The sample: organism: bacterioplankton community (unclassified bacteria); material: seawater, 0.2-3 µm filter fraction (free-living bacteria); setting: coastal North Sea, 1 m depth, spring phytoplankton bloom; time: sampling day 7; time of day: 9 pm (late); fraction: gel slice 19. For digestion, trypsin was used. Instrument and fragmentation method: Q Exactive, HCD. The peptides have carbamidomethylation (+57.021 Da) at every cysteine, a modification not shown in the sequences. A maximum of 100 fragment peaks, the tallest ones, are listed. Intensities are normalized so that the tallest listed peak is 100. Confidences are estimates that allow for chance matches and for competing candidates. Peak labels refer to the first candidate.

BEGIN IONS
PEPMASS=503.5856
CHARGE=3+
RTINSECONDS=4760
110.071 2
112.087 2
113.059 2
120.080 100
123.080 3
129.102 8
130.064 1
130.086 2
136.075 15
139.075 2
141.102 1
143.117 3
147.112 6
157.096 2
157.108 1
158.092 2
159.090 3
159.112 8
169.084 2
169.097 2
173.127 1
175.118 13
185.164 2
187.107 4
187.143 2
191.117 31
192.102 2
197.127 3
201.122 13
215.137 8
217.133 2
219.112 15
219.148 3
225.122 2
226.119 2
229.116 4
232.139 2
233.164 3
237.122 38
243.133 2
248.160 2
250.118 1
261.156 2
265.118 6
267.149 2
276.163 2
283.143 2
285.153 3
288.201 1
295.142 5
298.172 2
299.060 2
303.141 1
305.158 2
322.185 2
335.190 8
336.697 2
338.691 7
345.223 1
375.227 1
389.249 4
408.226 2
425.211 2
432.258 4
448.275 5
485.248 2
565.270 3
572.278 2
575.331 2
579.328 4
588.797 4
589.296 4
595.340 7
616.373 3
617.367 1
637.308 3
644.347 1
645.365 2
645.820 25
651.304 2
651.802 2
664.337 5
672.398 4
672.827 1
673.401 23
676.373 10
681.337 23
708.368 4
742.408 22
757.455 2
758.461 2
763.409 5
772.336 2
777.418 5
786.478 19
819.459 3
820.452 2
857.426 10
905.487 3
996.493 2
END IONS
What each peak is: 175.12 [y1 +R] | 322.19 [y2 +F] | 485.25 [y3 +Y] | 857.43 [y6 +PQF] | 588.80 [y8^2 +YR] | 645.82 [y9^2 +N] | 681.34 [y10^2 +A] | 219.11 [b2 +FA] | 157.11 [y1-H2O] | 158.09 [y1-NH3] | 996.49 [y7-NH3] | 637.31 [y9-NH3^2] | 672.83 [y10-NH3^2] | 191.12 [a2] | 305.16 [a3] | 226.12 [int PQ] | 112.09 [imm R-NH3] | 120.08 [imm F] | 136.08 [imm Y] | 589.30 [y8^2 M+1]
Peptide call: FANYRPQFYFR
Assignment confidence: 0.99
Alternatives: none in contention
Modifications: none
Precursor mass error: -0.7 ppm
Matched intensity: 43%
Bonds covered: 7 of 10
Residues the ladder does not order: Y4-R5, P6-F8